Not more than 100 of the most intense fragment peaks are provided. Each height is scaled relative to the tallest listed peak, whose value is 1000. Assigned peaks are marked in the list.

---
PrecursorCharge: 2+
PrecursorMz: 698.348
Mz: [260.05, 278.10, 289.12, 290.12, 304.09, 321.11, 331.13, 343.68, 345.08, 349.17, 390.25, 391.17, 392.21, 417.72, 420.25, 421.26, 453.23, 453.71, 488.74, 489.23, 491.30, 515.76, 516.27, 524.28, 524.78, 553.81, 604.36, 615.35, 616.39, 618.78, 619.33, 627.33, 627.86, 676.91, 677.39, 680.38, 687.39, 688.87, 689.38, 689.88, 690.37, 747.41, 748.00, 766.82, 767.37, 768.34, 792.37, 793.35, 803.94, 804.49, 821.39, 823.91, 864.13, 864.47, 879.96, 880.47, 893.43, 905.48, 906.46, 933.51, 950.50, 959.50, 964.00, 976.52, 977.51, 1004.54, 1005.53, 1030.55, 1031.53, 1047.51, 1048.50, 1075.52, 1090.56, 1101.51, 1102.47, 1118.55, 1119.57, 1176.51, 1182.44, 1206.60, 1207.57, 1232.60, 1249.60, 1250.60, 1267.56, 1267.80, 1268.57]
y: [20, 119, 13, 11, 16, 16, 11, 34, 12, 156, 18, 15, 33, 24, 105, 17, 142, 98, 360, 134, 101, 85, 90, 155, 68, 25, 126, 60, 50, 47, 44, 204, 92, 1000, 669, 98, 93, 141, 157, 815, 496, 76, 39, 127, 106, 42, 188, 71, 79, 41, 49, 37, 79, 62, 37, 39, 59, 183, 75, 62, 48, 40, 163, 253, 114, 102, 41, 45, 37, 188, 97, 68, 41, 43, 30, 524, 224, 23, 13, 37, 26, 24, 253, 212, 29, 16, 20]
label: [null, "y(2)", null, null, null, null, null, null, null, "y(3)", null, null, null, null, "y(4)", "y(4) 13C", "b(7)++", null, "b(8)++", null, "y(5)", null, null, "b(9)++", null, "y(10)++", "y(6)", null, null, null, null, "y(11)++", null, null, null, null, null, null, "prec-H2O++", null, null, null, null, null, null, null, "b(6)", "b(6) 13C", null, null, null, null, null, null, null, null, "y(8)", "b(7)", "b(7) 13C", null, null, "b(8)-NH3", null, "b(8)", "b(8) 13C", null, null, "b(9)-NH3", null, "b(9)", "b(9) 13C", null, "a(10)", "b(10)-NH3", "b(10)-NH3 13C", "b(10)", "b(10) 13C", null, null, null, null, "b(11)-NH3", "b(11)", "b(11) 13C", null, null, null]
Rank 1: [+43.0058]-VFGRC[+57.0215]ELAAAMK
Assignment confidence: fairly high
Mods: carbamylation on the N-terminus and carbamidomethylation on C5; Monoisotopic mass: 1394.6799 Da; Explained intensity: 43%; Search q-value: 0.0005; Source protein: Lysozyme C (LYZ, P00698); Protein's organism: Gallus gallus; Observed mass: 1394.681 Da

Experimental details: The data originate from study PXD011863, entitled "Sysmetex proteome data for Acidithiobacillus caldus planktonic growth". Source organism: Acidithiobacillus caldus. Sample details: material: planktonic cells. Proteolytic enzyme: trypsin. Instrument: LTQ Orbitrap Elite. Fragments were measured at unit resolution, so match them within 0.5 m/z.